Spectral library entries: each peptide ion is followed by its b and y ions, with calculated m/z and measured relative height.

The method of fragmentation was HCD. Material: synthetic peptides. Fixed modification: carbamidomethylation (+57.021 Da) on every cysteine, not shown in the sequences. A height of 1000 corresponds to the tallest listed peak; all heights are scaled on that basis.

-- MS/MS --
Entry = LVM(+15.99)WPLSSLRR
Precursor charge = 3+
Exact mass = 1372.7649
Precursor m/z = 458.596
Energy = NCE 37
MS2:
- 175.119 (280) <y1>
- 213.160 (170) <b2>
- 309.688 (30) <y5(2+)>
- 331.220 (10) <y2>
- 360.195 (60) <b3>
- 366.230 (40) <y6(2+)>
- 414.756 (1000) <y7(2+)>
- 507.796 (340) <y8(2+)>
- 531.336 (40) <y4>
- 581.313 (170) <y9(2+)>
- 618.368 (100) <y5>
- 630.848 (40) <y10(2+)>
- 731.452 (60) <y6>
- 828.505 (240) <y7>

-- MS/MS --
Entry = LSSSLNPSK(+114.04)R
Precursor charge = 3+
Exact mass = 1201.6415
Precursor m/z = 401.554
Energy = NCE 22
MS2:
- 175.119 (40) <y1>
- 201.123 (250) <b2>
- 288.155 (30) <b3>
- 301.174 (660) <y4(2+)>
- 358.196 (70) <y5(2+)>
- 375.187 (110) <b4>
- 414.738 (50) <y6(2+)>
- 417.257 (100) <y2>
- 458.254 (50) <y7(2+)>
- 488.271 (90) <b5>
- 501.770 (190) <y8(2+)>
- 504.289 (130) <y3>
- 545.286 (280) <y9(2+)>
- 601.342 (1000) <y4>
- 699.367 (30) <b7>
- 715.385 (220) <y5>
- 828.469 (30) <y6>

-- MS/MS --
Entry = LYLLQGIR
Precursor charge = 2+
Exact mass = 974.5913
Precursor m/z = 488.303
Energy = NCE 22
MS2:
- 175.119 (40) <y1>
- 277.155 (660) <b2>
- 288.203 (10) <y2>
- 345.224 (160) <y3>
- 350.229 (110) <y6(2+)>
- 390.239 (250) <b3>
- 431.761 (60) <y7(2+)>
- 473.283 (300) <y4>
- 503.323 (50) <b4>
- 586.367 (450) <y5>
- 631.381 (30) <b5>
- 699.451 (1000) <y6>
- 862.515 (120) <y7>

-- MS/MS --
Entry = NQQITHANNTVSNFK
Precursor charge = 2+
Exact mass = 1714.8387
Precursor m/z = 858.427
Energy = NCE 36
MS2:
- 147.113 (320) <y1>
- 243.109 (1000) <b2>
- 294.181 (590) <y2>
- 371.167 (850) <b3>
- 408.224 (250) <y3>
- 484.251 (210) <b4>
- 495.256 (630) <y4>
- 511.244 (50) <b9(2+)>
- 561.768 (100) <b10(2+)>
- 566.281 (90) <y10(2+)>
- 585.299 (70) <b5>
- 594.325 (150) <y5>
- 616.805 (60) <y11(2+)>
- 695.372 (80) <y6>
- 722.358 (110) <b6>
- 793.395 (210) <b7>
- 809.415 (140) <y7>
- 907.438 (90) <b8>
- 923.458 (260) <y8>
- 994.495 (380) <y9>
- 1021.481 (140) <b9>
- 1122.529 (60) <b10>
- 1131.554 (240) <y10>
- 1221.597 (40) <b11>
- 1232.602 (330) <y11>
- 1345.686 (110) <y12>
- 1422.672 (50) <b13>

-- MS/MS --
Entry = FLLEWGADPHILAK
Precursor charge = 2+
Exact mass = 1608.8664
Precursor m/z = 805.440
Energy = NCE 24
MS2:
- 147.113 (242) <y1>
- 218.150 (182) <y2>
- 261.160 (727) <b2>
- 331.234 (212) <y3>
- 374.244 (303) <b3>
- 444.318 (61) <y4>
- 503.286 (394) <b4>
- 554.301 (182) <y10(2+)>
- 618.822 (61) <y11(2+)>
- 675.364 (515) <y12(2+)>
- 678.430 (697) <y6>
- 689.366 (182) <b5>
- 731.906 (61) <y13(2+)>
- 732.388 (91) <b13(2+)>
- 746.387 (61) <b6>
- 793.457 (182) <y7>
- 817.424 (61) <b7>
- 864.494 (242) <y8>
- 921.515 (1000) <y9>
- 932.451 (182) <b8>
- 1107.595 (970) <y10>
- 1166.563 (61) <b10>
- 1236.637 (394) <y11>
- 1279.647 (151) <b11>
- 1349.721 (151) <y12>
- 1392.731 (91) <b12>
- 1463.768 (61) <b13>

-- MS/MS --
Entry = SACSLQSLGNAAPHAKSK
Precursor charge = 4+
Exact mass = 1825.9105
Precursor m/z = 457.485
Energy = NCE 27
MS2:
- 147.113 (143) <y1>
- 159.076 (133) <b2>
- 234.145 (51) <y2>
- 319.107 (61) <b3>
- 334.198 (102) <y6(2+)>
- 362.240 (20) <y3>
- 369.716 (51) <y7(2+)>
- 405.235 (51) <y8(2+)>
- 406.139 (71) <b4>
- 433.277 (51) <y4>
- 436.905 (20) <y13(3+)>
- 462.257 (102) <y9(2+)>
- 490.767 (1000) <y10(2+)>
- 519.223 (122) <b5>
- 547.309 (184) <y11(2+)>
- 570.336 (41) <y5>
- 590.825 (418) <y12(2+)>
- 647.282 (41) <b6>
- 654.855 (51) <y13(2+)>
- 667.389 (398) <y6>
- 711.397 (82) <y14(2+)>
- 734.314 (71) <b7>
- 738.426 (102) <y7>
- 809.463 (51) <y8>
- 980.527 (41) <y10>

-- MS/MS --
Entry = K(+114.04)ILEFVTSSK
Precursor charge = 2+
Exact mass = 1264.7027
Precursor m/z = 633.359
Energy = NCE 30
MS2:
- 147.113 (40) <y1>
- 234.145 (50) <y2>
- 321.177 (90) <y3>
- 356.229 (190) <b2>
- 422.225 (160) <y4>
- 469.313 (120) <b3>
- 521.293 (70) <y5>
- 598.356 (50) <b4>
- 668.361 (160) <y6>
- 745.424 (40) <b5>
- 797.404 (270) <y7>
- 844.493 (70) <b6>
- 910.488 (1000) <y8>
- 945.540 (30) <b7>
- 1023.572 (130) <y9>
- 1032.572 (10) <b8>
- 1119.604 (10) <b9>

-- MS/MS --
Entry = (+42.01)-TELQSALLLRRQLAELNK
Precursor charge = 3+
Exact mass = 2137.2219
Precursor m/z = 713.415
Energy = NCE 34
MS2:
- 147.113 (210) <y1>
- 261.156 (120) <y2>
- 273.108 (170) <b2>
- 374.240 (60) <y3>
- 386.192 (150) <b3>
- 503.282 (20) <y4>
- 574.320 (20) <y5>
- 620.878 (20) <y10(2+)>
- 662.391 (20) <b11(2+)>
- 677.420 (30) <y11(2+)>
- 687.404 (30) <y6>
- 733.962 (50) <y12(2+)>
- 769.480 (160) <y13(2+)>
- 812.996 (750) <y14(2+)>
- 818.481 (30) <b14(2+)>
- 877.026 (1000) <y15(2+)>
- 883.002 (390) <b15(2+)>
- 933.568 (470) <y16(2+)>
- 939.544 (120) <b16(2+)>
- 996.565 (250) <b17(2+)>
- 998.089 (440) <y17(2+)>

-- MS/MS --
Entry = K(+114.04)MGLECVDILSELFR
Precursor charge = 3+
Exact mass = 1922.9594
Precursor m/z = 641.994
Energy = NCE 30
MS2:
- 175.119 (60) <y1>
- 322.187 (90) <y2>
- 337.171 (20) <b5(2+)>
- 374.186 (50) <b2>
- 382.719 (30) <y6(2+)>
- 417.186 (60) <b6(2+)>
- 431.207 (20) <b3>
- 435.271 (110) <y3>
- 439.261 (10) <y7(2+)>
- 466.720 (30) <b7(2+)>
- 524.234 (190) <b8(2+)>
- 544.291 (80) <b4>
- 546.308 (10) <y9(2+)>
- 564.314 (190) <y4>
- 580.776 (60) <b9(2+)>
- 651.346 (1000) <y5>
- 673.334 (190) <b5>
- 764.430 (720) <y6>
- 833.364 (240) <b6>
- 877.514 (190) <y7>
- 932.433 (80) <b7>
- 992.541 (380) <y8>
- 1047.460 (440) <b8>
- 1091.609 (50) <y9>
- 1160.544 (150) <b9>